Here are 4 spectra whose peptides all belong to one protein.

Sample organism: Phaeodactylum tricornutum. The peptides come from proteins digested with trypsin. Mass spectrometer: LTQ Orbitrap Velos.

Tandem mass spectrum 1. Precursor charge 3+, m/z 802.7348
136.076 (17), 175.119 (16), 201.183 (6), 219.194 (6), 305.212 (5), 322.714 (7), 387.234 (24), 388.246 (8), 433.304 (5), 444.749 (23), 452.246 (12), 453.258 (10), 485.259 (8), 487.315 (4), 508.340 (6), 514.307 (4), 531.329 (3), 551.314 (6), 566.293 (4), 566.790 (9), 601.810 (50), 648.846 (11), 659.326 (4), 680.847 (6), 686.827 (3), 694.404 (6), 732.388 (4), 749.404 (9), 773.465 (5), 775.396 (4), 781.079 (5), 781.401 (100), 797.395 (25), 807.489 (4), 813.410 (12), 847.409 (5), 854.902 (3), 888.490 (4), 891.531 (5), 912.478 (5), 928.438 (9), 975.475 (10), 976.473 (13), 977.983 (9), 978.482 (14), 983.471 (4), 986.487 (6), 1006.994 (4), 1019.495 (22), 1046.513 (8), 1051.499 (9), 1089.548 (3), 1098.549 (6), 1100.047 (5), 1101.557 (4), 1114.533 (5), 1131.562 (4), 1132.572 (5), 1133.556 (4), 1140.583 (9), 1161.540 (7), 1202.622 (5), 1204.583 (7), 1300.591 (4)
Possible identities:
1. [iTRAQ8plex]-M[Oxidation]VFDYLDAGADDEISLRR 99%
Ions assigned: {"175.119": "y1 +R", "531.329": "y4 +SLR", "322.714": "y5(2+) +I", "773.465": "y6 +E", "387.234": "y6(2+)", "888.490": "y7 +D", "444.749": "y7(2+)", "1131.562": "y10 +GAD", "566.293": "y10(2+)", "1202.622": "y11 +A", "601.810": "y11(2+)", "659.326": "y12(2+) +D", "797.395": "y14(2+) +YL", "854.902": "y15(2+) +D", "928.438": "y16(2+) +F", "977.983": "y17(2+) +V", "452.246": "b1 +[iTRAQ8plex]-M[Oxidation]", "551.314": "b2 +V", "813.410": "b4 +FD", "976.473": "b5 +Y", "1089.548": "b6 +L", "1204.583": "b7 +D", "514.307": "y4-NH3", "986.487": "y8-NH3", "1114.533": "y10-NH3", "1300.591": "y12-NH3", "487.315": "b2-CH4SO", "912.478": "b5-CH4SO", "1140.583": "b7-CH4SO", "781.401": "prec-CH4SO(3+)", "136.076": "imm Y", "305.212": "tag ion", "978.482": "y17(2+) isotope", "1132.572": "y10 isotope"}

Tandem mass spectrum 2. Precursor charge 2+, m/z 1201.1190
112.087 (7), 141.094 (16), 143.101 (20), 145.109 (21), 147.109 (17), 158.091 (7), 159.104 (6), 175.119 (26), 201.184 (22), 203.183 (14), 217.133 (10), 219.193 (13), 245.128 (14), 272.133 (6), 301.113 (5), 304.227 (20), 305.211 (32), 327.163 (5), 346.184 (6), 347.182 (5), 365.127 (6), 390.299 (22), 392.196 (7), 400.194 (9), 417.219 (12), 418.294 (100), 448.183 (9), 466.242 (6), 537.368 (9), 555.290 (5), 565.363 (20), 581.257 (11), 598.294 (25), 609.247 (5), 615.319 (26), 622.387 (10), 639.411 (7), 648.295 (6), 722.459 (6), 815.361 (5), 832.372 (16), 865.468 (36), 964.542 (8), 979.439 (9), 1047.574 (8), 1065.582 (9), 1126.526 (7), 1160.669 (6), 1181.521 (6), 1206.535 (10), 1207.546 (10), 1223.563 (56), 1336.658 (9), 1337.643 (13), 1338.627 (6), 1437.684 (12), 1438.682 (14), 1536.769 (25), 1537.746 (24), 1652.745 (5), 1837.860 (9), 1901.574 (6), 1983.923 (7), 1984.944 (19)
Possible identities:
1. [iTRAQ8plex]-IFGQDVTLPFFGC[Carbamidomethyl]PTAGNR 99%
Ions assigned: {"175.119": "y1 +R", "346.184": "y3 +GN", "417.219": "y4 +A", "615.319": "y6 +PT", "832.372": "y8 +GC[Carbamidomethyl]", "979.439": "y9 +F", "1126.526": "y10 +F", "1223.563": "y11 +P", "1336.658": "y12 +L", "1437.684": "y13 +T", "1536.769": "y14 +V", "1983.923": "y18", "418.294": "b1 +[iTRAQ8plex]-I", "565.363": "b2 +F", "622.387": "b3 +G", "865.468": "b5 +QD", "964.542": "b6 +V", "1065.582": "b7 +T", "158.091": "y1-NH3", "272.133": "y2-NH3", "400.194": "y4-NH3", "598.294": "y6-NH3", "815.361": "y8-NH3", "1206.535": "y11-NH3", "1047.574": "b7-H2O", "1160.669": "b8-H2O", "390.299": "a1", "537.368": "a2", "217.133": "internal PF-CO", "245.128": "internal PF", "301.113": "internal GQD", "327.163": "internal PTAG", "365.127": "internal FGC[Carbamidomethyl]", "392.196": "internal PFF", "448.183": "internal FGQD", "609.247": "internal PFFGC[Carbamidomethyl]", "112.087": "imm R-NH3", "305.211": "tag ion", "1207.546": "y11-NH3 isotope", "1438.682": "y13 isotope"}

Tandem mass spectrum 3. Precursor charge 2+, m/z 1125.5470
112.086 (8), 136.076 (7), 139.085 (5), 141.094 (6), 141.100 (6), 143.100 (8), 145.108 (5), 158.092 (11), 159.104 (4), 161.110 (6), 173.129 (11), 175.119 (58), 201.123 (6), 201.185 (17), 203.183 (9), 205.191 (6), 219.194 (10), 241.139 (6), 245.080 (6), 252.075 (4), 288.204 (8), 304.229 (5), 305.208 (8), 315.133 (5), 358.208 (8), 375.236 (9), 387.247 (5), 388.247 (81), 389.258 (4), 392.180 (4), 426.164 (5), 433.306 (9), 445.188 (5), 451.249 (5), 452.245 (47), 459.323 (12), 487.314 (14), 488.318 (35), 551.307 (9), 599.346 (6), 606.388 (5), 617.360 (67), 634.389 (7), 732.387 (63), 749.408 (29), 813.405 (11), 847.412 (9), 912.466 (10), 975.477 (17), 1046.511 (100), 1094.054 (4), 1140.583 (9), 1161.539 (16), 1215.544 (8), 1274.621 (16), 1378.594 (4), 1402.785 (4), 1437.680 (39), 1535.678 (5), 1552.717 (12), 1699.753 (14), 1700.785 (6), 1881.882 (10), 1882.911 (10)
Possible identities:
1. [iTRAQ8plex]-M[Oxidation]VFDYLDAGADDEISLR 99%
Ions assigned: {"175.119": "y1 +R", "288.204": "y2 +L", "375.236": "y3 +S", "488.318": "y4 +I", "617.360": "y5 +E", "732.387": "y6 +D", "847.412": "y7 +D", "975.477": "y9 +GA", "1046.511": "y10 +A", "1161.539": "y11 +D", "1274.621": "y12 +L", "1437.680": "y13 +Y", "1552.717": "y14 +D", "1699.753": "y15 +F", "452.245": "b1 +[iTRAQ8plex]-M[Oxidation]", "551.307": "b2 +V", "813.405": "b4 +FD", "158.092": "y1-NH3", "358.208": "y3-NH3", "599.346": "y5-H2O", "1535.678": "y14-NH3", "487.314": "b2-CH4SO", "634.389": "b3-CH4SO", "749.408": "b4-CH4SO", "1140.583": "b7-CH4SO", "173.129": "internal IS-CO", "201.123": "internal IS", "392.180": "internal DYL", "426.164": "internal FDY", "112.086": "imm R-NH3", "136.076": "imm Y"}

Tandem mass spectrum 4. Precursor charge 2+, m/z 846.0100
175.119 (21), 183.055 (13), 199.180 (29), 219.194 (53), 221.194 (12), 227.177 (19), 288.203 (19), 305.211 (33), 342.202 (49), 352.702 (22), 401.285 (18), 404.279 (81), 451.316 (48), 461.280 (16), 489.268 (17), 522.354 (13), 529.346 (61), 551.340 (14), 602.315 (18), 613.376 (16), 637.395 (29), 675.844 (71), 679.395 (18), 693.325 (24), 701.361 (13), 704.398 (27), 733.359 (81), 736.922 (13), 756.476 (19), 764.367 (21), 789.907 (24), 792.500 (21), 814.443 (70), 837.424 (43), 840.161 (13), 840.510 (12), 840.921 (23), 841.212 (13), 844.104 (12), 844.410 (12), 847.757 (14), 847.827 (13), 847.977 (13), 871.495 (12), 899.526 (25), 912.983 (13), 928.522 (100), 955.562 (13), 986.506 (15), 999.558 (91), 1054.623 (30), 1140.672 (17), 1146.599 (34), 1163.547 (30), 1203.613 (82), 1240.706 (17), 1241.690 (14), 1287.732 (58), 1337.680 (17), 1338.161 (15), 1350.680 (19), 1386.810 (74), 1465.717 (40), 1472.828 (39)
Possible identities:
1. [iTRAQ8plex]-VFQLYVWK[iTRAQ8plex] 99%
Ions assigned: {"451.316": "y1 +K[iTRAQ8plex]", "637.395": "y2 +W", "899.526": "y4 +YV", "1140.672": "y6 +QL", "1287.732": "y7 +F", "404.279": "b1 +[iTRAQ8plex]-V", "551.340": "b2 +F", "679.395": "b3 +Q", "792.500": "b4 +L", "955.562": "b5 +Y", "1054.623": "b6 +V", "1240.706": "b7 +W", "305.211": "tag ion"}

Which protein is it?
FMN hydroxy acid dehydrogenase domain-containing protein (PTTT1_LOCUS47036, A0A8J9SF58).

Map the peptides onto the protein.
MVFDYLDAGADDEISLR (1-17), MVFDYLDAGADDEISLRR (1-18), IFGQDVTLPFFGCPTAGNR (46-64), VFQLYVWK (107-114).

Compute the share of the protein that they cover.
12% of the sequence (45 out of 381 residues).